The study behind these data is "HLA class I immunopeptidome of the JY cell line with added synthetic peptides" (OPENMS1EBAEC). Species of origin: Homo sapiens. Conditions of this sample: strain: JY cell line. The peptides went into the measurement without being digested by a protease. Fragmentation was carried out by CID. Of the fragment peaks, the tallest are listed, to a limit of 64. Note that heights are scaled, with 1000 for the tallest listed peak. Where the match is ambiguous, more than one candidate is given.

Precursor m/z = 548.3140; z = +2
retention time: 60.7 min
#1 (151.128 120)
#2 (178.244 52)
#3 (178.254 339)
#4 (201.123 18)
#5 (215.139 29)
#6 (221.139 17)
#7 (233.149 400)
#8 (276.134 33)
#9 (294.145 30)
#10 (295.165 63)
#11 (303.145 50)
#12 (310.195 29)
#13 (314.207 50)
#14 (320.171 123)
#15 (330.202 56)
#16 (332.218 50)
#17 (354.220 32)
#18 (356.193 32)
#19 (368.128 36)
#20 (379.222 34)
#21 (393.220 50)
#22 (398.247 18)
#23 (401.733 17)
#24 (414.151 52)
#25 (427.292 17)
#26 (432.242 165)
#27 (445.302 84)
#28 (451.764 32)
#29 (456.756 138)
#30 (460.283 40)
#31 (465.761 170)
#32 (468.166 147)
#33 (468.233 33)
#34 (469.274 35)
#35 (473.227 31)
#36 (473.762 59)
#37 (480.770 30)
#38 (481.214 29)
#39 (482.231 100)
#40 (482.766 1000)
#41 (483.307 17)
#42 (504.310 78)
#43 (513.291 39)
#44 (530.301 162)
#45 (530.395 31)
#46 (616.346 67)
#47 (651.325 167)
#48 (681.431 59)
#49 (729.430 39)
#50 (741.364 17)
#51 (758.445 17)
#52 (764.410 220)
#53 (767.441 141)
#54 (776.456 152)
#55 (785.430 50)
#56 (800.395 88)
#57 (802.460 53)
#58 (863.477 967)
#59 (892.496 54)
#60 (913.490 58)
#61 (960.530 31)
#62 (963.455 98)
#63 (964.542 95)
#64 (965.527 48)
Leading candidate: YRPAYLVTL - 0.99
PTMs: none | Chemical formula: C53H82N12O13 | Theoretical neutral mass: 1094.6124 Da | Error: +0.9 ppm | Share of listed intensity explained: 54% | From protein: COMM domain-containing protein 3 (COMMD3, Q9UBI1) | Species: Homo sapiens | Measured neutral mass: 1094.613 Da | Residues whose order the peaks leave open: Y1-R2, P3-Y5
Ions assigned:
mz,ion
201.123,int VT
215.139,y2-H2O
233.149,y2
303.145,b2-NH3
314.207,y3-H2O
320.171,b2
332.218,y3
427.292,y4-H2O
432.242,b7^2+
445.302,y4
473.762,b8-H2O^2+
482.766,b8^2+
651.325,b5
758.445,y7-H2O
764.410,b6
776.456,y7
863.477,b7